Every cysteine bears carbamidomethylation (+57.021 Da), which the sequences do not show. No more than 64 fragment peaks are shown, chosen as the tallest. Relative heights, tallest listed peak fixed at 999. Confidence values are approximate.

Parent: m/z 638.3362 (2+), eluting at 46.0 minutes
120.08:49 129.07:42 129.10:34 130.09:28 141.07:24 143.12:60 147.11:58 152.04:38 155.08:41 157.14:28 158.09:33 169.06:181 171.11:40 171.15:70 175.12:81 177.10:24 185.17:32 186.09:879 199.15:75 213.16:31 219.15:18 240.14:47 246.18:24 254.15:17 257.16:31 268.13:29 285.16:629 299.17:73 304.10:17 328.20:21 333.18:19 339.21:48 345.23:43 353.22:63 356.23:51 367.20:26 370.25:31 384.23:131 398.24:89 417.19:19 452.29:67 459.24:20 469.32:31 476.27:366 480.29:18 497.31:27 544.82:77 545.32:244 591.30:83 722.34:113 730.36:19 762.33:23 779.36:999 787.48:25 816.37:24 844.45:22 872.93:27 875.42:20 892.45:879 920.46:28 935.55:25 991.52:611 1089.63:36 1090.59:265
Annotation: 143.12 internal-LG-CO | 158.09 a2 | 169.06 b2-NH3 | 171.11 internal-LG | 171.15 internal-VV-CO | 175.12 y1 | 185.17 internal-VL-CO | 186.09 b2 | 199.15 internal-VV | 213.16 internal-VL | 257.16 a3 | 268.13 b3-NH3 | 285.16 b3 | 304.10 internal-GMD | 328.20 y3-NH3 | 345.23 y3 | 356.23 a4 | 367.20 b4-NH3 | 384.23 b4 | 417.19 internal-LGMD | 459.24 y4-NH3 | 469.32 a5 | 476.27 y4 | 480.29 b5-NH3 | 497.31 b5 | 591.30 y5 | 722.34 y6 | 762.33 y7-NH3 | 779.36 y7 | 875.42 y8-NH3 | 892.45 y8 | 991.52 y9 | 1090.59 y10
Rank 1: GQVVLGMDMGLR
Confidence in the match: 99%
Elemental formula: C53H94N16O16S2; Monoisotopic mass: 1274.6475 Da; From protein: Peptidyl-prolyl cis-trans isomerase FKBP9 (FKBP9, O95302); Location: 423-434; Organism: Homo sapiens; Measured neutral mass: 1274.658 Da; Residues whose order the peaks leave open: G1-Q2, G10-L11

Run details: Sample from Homo sapiens. Fragmentation technique: HCD.